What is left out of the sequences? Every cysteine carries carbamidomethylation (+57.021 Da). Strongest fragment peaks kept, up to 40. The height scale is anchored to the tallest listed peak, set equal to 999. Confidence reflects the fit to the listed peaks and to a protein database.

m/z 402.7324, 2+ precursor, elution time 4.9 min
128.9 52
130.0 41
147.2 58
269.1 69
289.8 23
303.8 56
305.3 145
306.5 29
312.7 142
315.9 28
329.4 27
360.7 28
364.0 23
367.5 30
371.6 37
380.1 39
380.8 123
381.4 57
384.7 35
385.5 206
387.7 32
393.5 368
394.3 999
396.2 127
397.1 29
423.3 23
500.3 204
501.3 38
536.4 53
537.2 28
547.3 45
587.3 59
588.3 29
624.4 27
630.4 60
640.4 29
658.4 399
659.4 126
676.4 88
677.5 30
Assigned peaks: b6 at 658.4 | prec-18^2 at 393.5 | b4 at 500.3 | y3 at 305.3 | b6+i at 659.4 | a6 at 630.4 | b5 at 587.3 | y1 at 147.2 | y5 at 547.3 | b4+i at 501.3 | b5+i at 588.3 | b6-18 at 640.4
Sequence: TRLESAK
Reliability: 0.98
Formula: C33H61N11O12
Precursor mass error: +0.2 ppm
Bonds covered: 4 of 6
Species: Homo sapiens
Neutral mass: 803.450 Da

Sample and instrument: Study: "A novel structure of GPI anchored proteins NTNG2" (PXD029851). Taxon: Homo sapiens. The protein sample was treated with chymotrypsin for digestion. These spectra were measured on LTQ Orbitrap Velos. Fragment masses are of low resolution, good to about 0.5 m/z.